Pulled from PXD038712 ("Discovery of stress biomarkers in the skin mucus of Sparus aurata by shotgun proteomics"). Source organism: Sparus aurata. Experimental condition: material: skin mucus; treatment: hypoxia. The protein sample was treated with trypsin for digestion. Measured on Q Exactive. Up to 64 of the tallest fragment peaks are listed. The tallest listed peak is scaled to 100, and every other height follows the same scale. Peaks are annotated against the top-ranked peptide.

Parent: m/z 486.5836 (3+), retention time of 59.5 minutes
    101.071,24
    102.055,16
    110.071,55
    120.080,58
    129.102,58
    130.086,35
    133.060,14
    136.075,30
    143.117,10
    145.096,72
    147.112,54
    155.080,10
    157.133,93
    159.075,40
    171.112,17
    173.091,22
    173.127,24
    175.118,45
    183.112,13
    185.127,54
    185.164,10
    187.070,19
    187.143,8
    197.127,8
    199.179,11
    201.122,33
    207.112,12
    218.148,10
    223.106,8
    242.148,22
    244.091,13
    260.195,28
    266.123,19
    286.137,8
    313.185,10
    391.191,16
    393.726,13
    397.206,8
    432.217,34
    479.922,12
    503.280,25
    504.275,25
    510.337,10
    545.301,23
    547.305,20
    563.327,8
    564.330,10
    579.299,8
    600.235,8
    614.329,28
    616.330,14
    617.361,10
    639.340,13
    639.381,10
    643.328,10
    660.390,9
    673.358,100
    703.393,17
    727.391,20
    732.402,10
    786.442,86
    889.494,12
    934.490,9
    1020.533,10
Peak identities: a2 = 145.096, y1-H2O = 129.102, immonium H = 110.071, y1 = 147.112, y1-NH3 = 130.086, y2 = 260.195, immonium Q = 101.071, b2 = 173.091, y5 = 547.305, internal-AGH = 266.123, immonium E = 102.055, y8 = 889.494, y12++ = 643.328, y9 = 1020.533, b2-H2O = 155.080, y6 = 660.390, y10++ = 579.299
Ranking:
1. TAAGHMTQLSAELK - 99%
PTMs: none | Formula: C61H104N18O21S | Calculated mass: 1456.7344 Da | Error: -3.7 ppm | Share of listed intensity explained: 30% | Bonds covered: 8 of 13 | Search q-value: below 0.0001 | Protein match: Desmoplakin b (LOC115591463, A0A671W820) | Species: Sparus aurata | Precursor neutral mass: 1456.729 Da | Residues the ladder does not order: T1-A2, A3-G4, T7-Q8, S10-E12
Probably co-isolated: DAFEHIIK (2+), giving b2 = 187.070, y4 = 510.337, b5 = 600.235, y5 = 639.381, y6 = 786.442